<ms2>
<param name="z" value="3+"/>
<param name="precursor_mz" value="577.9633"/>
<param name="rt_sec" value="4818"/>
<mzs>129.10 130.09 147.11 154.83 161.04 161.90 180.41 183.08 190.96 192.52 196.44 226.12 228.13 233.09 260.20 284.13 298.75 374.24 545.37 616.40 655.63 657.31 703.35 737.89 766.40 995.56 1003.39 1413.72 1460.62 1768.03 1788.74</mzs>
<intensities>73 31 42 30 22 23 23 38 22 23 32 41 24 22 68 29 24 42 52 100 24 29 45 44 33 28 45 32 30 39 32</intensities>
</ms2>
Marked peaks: 147.11 is y1; 260.20 is y2; 545.37 is y5; 616.40 is y6; 737.89 is y14^2+; 766.40 is y15^2+; 1003.39 is b10; 129.10 is y1-H2O; 130.09 is y1-NH3; 183.08 is b2-H2O
Top candidate: (+42.01)-ASGGESKNDDLATAILK
Conf.: highly likely, 90%
Runners-up: -
Mods: acetylation on the N-terminus | Calculated mass: 1730.8687 Da | Precursor mass error: -0.3 ppm | Matched intensity: 46% | Backbone bonds with an ion: 7 of 16 | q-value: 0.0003 | Protein: Transitional endoplasmic reticulum ATPase (VCP, A0A671VWG5) | Species: Sparus aurata | Measured neutral mass: 1730.868 Da

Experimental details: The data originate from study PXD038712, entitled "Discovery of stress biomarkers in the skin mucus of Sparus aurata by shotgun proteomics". The sample was obtained from Sparus aurata. Sample details: material: skin mucus; treatment: hypoxia. The protease here was trypsin. What were the spectra measured on? Q Exactive.